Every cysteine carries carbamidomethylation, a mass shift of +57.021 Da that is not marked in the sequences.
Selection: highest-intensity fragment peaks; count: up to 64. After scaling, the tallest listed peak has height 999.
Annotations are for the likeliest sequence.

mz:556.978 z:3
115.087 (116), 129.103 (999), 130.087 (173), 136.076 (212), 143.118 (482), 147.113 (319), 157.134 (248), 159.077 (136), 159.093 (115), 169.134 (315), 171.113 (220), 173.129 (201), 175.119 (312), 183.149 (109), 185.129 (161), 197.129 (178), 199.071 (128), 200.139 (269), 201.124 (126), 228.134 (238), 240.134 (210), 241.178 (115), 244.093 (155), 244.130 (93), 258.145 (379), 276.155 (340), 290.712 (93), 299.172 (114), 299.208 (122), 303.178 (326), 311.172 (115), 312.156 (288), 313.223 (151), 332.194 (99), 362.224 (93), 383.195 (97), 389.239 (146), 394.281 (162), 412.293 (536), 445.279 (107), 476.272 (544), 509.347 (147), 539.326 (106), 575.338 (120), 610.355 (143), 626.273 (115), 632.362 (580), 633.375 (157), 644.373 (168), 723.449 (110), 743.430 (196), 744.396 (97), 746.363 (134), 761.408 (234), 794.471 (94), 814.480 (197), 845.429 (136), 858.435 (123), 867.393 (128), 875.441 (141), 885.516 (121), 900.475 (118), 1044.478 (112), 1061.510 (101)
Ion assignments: 147.113 y1, 276.155 y2, 389.239 y3, 476.272 y4, 575.338 y5, 632.362 y6, 761.408 y7, 875.441 y8, 1061.510 y10, 185.129 b2, 313.223 b3, 412.293 b4, 509.347 b5, 362.224 b7(2+), 794.471 b8, 129.103 y1-H2O, 130.087 y1-NH3, 258.145 y2-H2O, 1044.478 y10-NH3, 394.281 b4-H2O, 157.134 a2, 244.130 internal GVS, 299.208 internal AKV, 312.156 internal PVD, 383.195 internal PVDA
Plausible peptides:
1. LAKVPVDANEGVSIEK, probability 0.99
Molecular formula: C73H125N19O25
Calculated mass: 1667.9094 Da
Species: Streptomyces peucetius
Neutral mass: 1667.912 Da
Residues whose order the peaks leave open: L1-A2
Another precursor seems to contribute: AGVAAVAQLGGAK, 2+, precursor 556.83. Ions: 228.134 b3, 299.172 b4, 332.194 y4, 445.279 y5, 644.373 y7, 814.480 y9, 885.516 y10

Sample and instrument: Organism(s): Streptomyces peucetius subsp. caesius. Enzyme: trypsin. Instrument: Q Exactive HF (fragmentation by HCD).